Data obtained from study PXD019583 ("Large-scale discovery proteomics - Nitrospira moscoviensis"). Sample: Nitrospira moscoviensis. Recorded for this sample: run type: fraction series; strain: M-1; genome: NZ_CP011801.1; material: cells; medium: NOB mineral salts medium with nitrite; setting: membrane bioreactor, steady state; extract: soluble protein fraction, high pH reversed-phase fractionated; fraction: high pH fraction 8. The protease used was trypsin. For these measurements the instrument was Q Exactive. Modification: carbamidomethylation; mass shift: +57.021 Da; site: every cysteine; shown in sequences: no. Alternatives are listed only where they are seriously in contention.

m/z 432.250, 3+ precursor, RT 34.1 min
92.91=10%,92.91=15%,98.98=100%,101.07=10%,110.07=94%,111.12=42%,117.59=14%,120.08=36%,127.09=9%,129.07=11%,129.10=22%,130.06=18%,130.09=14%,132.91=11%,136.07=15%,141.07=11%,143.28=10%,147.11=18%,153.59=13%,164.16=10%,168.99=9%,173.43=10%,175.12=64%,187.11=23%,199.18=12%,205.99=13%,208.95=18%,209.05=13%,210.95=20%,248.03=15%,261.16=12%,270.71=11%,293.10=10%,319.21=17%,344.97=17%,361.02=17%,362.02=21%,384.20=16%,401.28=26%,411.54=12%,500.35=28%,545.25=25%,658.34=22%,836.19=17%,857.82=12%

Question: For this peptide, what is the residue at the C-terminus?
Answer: Arginine (R)

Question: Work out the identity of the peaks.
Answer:
175.12  y1 +R
401.28  y3 +LL
500.35  y4 +V
319.21  y5^2 +H
545.25  b4
658.34  b5 +L
101.07  imm. Q
110.07  imm. H

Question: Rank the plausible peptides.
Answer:
1) MRQELHVLLR [0.99]

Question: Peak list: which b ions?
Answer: b4 and b5.

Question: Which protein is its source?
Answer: Spermidine/putrescine import ATP-binding protein PotA (potA, A0A0K2G9S3), residues 201 to 210.

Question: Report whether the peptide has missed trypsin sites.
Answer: No cut occurred after R2, so the count is 1.

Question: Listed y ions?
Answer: y1, y3, y4 and y5.